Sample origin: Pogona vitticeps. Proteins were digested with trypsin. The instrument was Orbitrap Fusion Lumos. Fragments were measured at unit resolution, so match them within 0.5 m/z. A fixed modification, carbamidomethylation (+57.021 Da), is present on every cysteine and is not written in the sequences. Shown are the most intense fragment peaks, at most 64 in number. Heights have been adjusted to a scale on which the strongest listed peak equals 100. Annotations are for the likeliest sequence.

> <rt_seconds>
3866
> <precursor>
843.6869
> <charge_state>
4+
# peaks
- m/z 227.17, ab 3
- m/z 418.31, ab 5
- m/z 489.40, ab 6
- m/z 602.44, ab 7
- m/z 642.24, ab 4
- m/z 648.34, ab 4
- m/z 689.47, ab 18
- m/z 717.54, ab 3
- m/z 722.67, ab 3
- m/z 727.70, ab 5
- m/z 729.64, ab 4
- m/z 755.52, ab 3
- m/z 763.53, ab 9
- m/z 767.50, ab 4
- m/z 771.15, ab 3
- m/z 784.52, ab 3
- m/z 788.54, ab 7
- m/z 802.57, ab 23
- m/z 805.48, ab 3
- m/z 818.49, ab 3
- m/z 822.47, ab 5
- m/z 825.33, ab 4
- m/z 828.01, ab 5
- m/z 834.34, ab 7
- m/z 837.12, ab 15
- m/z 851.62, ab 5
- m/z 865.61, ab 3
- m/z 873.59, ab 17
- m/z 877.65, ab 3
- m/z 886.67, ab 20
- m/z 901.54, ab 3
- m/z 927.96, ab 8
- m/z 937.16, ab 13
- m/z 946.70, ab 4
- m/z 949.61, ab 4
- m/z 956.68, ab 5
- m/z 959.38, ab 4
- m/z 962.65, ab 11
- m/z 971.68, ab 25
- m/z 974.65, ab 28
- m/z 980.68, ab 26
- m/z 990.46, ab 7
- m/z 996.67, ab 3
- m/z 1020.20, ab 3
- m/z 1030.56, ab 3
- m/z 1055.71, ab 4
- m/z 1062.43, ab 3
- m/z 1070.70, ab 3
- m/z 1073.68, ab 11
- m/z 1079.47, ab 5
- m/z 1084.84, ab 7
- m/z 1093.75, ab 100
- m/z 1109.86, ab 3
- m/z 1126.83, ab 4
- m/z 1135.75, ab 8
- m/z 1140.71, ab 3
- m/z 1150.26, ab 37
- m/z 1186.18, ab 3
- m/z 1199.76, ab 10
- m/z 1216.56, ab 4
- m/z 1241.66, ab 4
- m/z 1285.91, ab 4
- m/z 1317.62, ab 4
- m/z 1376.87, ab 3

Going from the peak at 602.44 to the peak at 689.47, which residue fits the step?
Difference 87.03, in line with serine (S) (residue mass 87.03).

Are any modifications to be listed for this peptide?
The answer is no.

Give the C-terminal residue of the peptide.
Lysine, i.e. K.

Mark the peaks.
mz,ion
418.31,y4
489.40,y5
602.44,y6
689.47,y7
802.57,y8
873.59,y9
974.65,y10
1073.68,y11
805.48,b7
990.46,b9
1216.56,b11
1317.62,b12
763.53,b14²⁺
837.12,b15²⁺
886.67,b16²⁺
937.16,b17²⁺
980.68,b18²⁺
1093.75,b20²⁺
1150.26,b21²⁺
1199.76,b22²⁺
1285.91,b24²⁺
784.52,y8-H2O
956.68,y10-H2O
1055.71,y11-H2O
927.96,b17-H2O²⁺
971.68,b18-H2O²⁺

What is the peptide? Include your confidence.
NFTGRNDANPETHAFVTSPEIVTALSLAGTLK - 99%

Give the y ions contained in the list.
y4, y5, y6, y7, y8, y9, y10 and y11.

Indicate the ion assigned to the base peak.
The peak at m/z 1093.75 is the ion b20²⁺, which here means the first 20 residues (NFTGRNDANPETHAFVTSPE), charge 2+.